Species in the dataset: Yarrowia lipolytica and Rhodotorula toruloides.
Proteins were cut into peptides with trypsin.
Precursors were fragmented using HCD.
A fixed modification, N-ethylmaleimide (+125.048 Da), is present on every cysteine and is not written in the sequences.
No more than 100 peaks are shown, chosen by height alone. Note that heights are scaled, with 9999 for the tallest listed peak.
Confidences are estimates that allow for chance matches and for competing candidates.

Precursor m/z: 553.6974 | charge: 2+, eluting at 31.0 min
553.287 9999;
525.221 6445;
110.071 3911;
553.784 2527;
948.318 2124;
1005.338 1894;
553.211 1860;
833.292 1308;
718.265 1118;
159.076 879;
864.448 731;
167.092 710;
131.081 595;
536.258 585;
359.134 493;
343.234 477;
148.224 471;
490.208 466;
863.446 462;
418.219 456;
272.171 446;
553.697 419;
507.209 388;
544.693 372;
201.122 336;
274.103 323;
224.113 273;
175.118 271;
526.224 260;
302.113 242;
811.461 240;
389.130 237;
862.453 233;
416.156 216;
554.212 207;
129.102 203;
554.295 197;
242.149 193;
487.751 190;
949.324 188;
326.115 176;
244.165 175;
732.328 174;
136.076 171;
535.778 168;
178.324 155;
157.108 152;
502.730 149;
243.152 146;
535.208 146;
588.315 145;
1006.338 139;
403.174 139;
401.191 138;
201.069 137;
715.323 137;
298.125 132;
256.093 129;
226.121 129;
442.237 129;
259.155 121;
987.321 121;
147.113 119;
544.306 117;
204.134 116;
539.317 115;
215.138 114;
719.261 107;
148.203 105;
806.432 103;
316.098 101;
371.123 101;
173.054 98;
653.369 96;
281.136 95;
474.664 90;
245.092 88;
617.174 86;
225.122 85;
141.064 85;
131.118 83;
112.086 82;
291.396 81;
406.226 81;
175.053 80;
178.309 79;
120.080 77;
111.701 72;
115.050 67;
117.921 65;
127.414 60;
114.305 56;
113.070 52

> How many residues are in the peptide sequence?
The peptide has 8 residues.

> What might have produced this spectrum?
{"TGDDCSCR": 0.99}

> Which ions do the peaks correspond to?
175.118 y1 +R
403.174 y2 +C
490.208 y3 +S
718.265 y4 +C
833.292 y5 +D
948.318 y6 +D
474.664 y6^2
1005.338 y7 +G
159.076 b2 +TG
274.103 b3 +D
389.130 b4 +D
157.108 y1-H2O
987.321 y7-H2O
141.064 b2-H2O
256.093 b3-H2O
371.123 b4-H2O
131.081 a2
544.693 precursor-H2O^2
553.697 precursor^2
112.086 imm R-NH3
949.324 y6+i
1006.338 y7+i

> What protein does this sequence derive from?
BY PROTMAP: gi|342319356|gb|EGU11305.1| polyketide synthase [Rhodotorula glutinis ATCC 204091] (FGENESH: predicted gene_1.270, A0A0K3C4A0, Rhodotorula toruloides), residues 359 to 366; it is shared, with other genes numbering 3.

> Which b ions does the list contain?
b2, b3 and b4.

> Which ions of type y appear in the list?
y1, y2, y3, y4, y5, y6 and y7.